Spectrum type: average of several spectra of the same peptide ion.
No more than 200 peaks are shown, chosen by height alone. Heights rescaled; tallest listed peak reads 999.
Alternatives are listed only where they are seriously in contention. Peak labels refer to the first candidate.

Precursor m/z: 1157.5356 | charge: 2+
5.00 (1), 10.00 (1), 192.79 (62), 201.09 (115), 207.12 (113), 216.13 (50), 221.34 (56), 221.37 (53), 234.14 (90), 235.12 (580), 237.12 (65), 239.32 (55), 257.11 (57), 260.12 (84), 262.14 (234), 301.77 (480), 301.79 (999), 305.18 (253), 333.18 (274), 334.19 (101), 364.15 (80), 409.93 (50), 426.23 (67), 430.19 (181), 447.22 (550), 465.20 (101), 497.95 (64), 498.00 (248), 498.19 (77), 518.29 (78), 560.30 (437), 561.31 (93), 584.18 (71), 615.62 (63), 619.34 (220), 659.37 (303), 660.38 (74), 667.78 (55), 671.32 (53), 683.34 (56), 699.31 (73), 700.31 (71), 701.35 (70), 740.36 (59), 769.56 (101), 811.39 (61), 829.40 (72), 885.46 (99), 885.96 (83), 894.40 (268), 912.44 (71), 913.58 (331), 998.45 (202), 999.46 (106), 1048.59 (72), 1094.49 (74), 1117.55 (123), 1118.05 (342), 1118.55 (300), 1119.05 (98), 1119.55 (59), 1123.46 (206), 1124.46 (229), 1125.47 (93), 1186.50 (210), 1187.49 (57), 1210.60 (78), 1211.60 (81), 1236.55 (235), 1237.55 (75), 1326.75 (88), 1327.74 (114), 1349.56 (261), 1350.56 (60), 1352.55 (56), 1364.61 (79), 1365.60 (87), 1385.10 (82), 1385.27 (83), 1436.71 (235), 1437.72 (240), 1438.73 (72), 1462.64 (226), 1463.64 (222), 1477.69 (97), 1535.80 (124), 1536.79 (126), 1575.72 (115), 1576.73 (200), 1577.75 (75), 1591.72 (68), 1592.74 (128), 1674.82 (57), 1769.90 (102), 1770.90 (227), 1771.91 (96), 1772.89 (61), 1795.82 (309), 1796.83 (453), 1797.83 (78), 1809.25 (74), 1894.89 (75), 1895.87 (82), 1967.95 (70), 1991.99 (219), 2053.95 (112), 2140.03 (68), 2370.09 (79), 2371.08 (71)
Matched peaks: y4 (447.22), y5 (560.30), y6 (659.37), y3 (333.18), y13 13C (1437.72), y13 (1436.71), y2 (262.14), y4-NH3 (430.19), y14 13C (1536.79), y14 (1535.80), b2 (201.09), y16 (1769.90), int PHV (334.19), y16^2 (885.46), y5 13C (561.31), y16^2 13C (885.96), b3 (364.15), y6 13C (660.38), y9 (1048.59), y13 13C2 (1438.73)
Potential peptides:
* AEYT(ph)PHVDTGDYIIVLNADK (0.95)
Modified residues: phosphorylation on T4
Theoretical neutral mass: 2313.0566 Da
Intensity explained: 23%
Bond coverage: 11 of 19
Protein: Large ribosomal subunit protein uL13 (rplM, P0AA10)
Position in protein: 42-61
Taxon: Escherichia coli

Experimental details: Taxonomy: Escherichia coli. Precursors were fragmented using HCD.